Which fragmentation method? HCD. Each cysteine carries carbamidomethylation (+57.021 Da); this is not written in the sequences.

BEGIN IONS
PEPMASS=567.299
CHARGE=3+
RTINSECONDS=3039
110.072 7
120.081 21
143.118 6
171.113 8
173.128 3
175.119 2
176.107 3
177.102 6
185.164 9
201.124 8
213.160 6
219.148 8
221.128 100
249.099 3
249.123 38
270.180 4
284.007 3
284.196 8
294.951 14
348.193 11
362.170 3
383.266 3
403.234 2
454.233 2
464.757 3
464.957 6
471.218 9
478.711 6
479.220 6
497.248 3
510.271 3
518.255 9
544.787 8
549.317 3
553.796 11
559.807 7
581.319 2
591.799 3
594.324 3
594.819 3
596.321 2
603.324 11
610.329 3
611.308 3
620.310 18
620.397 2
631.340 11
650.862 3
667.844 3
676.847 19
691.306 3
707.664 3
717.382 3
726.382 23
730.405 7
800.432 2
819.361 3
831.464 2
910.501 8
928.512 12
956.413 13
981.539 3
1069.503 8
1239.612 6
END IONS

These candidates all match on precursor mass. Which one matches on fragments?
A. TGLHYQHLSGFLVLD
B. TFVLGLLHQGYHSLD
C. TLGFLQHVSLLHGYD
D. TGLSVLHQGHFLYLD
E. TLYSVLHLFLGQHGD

Selected: B, TFVLGLLHQGYHSLD. Matched b and y ion counts: 0 for A, 13 for B, 0 for C, 0 for D and 0 for E.

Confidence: 0.99
Peaks accounted for: 471.22 -> y(4), 691.31 -> y(6), 819.36 -> y(7), 956.41 -> y(8), 478.71 -> y(8)++, 1069.50 -> y(9), 591.80 -> y(10)++, 1239.61 -> y(11), 620.31 -> y(11)++, 676.85 -> y(12)++, 726.38 -> y(13)++, 249.12 -> b(2), 348.19 -> b(3), 611.31 -> y(11)-H2O++, 667.84 -> y(12)-H2O++, 717.38 -> y(13)-H2O++, 221.13 -> a(2), 143.12 -> int. LG-CO, 171.11 -> int. LG, 173.13 -> int. SL-CO, 185.16 -> int. VL-CO, 201.12 -> int. SL, 213.16 -> int. VL, 270.18 -> int. VLG, 284.20 -> int. LGL, 383.27 -> int. VLGL, 110.07 -> imm H, 120.08 -> imm F